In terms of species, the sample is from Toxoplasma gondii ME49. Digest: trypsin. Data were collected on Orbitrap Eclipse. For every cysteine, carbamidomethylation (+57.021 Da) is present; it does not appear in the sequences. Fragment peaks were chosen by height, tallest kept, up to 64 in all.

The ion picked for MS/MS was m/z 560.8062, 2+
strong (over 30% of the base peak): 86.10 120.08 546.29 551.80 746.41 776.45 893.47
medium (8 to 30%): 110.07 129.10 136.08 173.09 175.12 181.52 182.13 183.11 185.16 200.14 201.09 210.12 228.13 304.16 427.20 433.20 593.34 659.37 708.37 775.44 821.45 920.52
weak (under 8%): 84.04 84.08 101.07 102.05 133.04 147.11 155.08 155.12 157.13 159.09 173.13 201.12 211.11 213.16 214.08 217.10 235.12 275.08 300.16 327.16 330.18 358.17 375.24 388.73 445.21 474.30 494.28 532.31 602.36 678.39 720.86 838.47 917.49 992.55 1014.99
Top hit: QVFSLLEER, 99%
Modified residues: none
Molecular formula: C50H81N13O16
Theoretical neutral mass: 1119.5924 Da
Mass error: +4.8 ppm
Explained intensity: 55%
Bonds covered: 8 of 8
Protein: Cof family hydrolase subfamily protein (TGME49_243910, S8GF93)
Location: 184-192
Neutral mass: 1119.598 Da
Order not shown by the fragments: none
Marked peaks:
  893.47 y(7)
  746.41 y(6)
  86.10 imm L/I
  551.80 prec-18^2
  120.08 imm F
  546.29 y(4)
  200.14 a(2)
  175.12 y(1)
  659.37 y(5)
  304.16 y(2)
  183.11 internal SL-18
  433.20 y(3)
  210.12 b(2)-18
  228.13 b(2)
  992.55 y(8)
  201.12 internal SL
  84.04 imm E-18
  445.21 b(4)-17
  358.17 b(3)-17
  101.07 a(1)
  102.05 imm E
  211.11 b(2)-17
  173.13 internal SL-28